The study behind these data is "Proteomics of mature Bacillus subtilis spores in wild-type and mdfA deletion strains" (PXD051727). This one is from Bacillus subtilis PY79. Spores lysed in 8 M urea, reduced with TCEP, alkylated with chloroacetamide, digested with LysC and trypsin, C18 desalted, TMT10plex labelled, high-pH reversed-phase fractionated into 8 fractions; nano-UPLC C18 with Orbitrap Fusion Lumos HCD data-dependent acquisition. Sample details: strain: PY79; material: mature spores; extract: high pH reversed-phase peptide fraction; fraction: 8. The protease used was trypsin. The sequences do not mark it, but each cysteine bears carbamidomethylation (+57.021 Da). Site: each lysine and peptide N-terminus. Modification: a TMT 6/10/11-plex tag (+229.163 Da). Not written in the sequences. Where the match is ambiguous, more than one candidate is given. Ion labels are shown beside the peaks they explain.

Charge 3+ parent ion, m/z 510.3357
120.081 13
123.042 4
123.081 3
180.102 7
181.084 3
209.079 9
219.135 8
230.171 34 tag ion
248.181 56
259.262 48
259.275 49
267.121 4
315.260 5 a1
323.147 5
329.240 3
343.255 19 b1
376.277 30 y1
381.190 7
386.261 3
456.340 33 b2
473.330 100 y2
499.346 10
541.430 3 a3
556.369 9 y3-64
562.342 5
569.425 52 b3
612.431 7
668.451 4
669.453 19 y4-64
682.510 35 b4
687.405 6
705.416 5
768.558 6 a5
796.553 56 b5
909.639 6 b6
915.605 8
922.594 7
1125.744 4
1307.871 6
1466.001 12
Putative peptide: IIILNLM[+15.9949]PK, probability 99%
Modified residues: oxidation on M7; Molecular formula: C66[13C]8H131N13[15N]2O16S; Theoretical neutral mass: 1527.9828 Da; Matched intensity: 58%; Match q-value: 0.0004; Species: Bacillus subtilis; Observed mass: 1527.985 Da; Order not shown by the fragments: none